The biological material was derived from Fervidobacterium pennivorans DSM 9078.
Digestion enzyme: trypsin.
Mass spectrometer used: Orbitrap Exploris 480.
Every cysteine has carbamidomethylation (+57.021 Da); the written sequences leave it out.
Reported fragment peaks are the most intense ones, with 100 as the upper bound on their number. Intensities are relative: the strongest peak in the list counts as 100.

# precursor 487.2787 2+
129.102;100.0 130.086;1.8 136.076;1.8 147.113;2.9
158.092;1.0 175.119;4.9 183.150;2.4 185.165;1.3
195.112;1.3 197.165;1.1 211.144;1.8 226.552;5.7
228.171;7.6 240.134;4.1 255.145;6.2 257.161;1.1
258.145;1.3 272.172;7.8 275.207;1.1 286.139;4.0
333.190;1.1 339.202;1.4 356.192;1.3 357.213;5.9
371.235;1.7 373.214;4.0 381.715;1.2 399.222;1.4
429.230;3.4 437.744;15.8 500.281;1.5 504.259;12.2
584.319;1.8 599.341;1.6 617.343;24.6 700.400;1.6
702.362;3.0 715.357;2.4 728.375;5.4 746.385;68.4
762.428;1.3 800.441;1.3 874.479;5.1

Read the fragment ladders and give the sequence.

Since the precursor at m/z 487.2787 has charge 2+, its neutral mass is 972.543 Da.

y fragments, read from the C-terminus, starting with one water and one proton (19.018):
y1 175.119: +156.101 = R
y2 272.172: +97.053 = P
y4 504.259: +232.087 = maybe M + T; order not shown
y5 617.343: +113.084 = L/I
y6 746.385: +129.042 = E
y7 874.479: +128.094 = K
Last y ion to MH+: 99.07 = V

Take a proton (1.007) as the start and read the b series from the N-terminus:
b2 228.171: +227.164 = maybe K + V; order not shown
b3 357.213: +129.042 = E

So far the sequence reads VKEL<gap 232.087>PR, with masses in place of the unread parts. Read L as L or I.

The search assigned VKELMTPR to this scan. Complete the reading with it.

MT weighs 232.088, for the gap of 232.087.
Total: 972.543 Da calculated, 972.543 Da from the precursor.

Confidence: very high
Annotated peaks: 746.385: y6+ | 617.343: y5+ | 437.744: y7++ | 504.259: y4+ | 272.172: y2+ | 228.171: b2+ | 255.145: y2-NH3+ | 357.213: b3+ | 728.375: y6-H2O+ | 874.479: y7+ | 175.119: y1+ | 240.134: internal-KE-H2O | 429.230: y7-NH3++ | 211.144: b2-NH3+ | 339.202: b3-H2O+ | 258.145: internal-KE | 356.192: y3-NH3+ | 158.092: y1-NH3+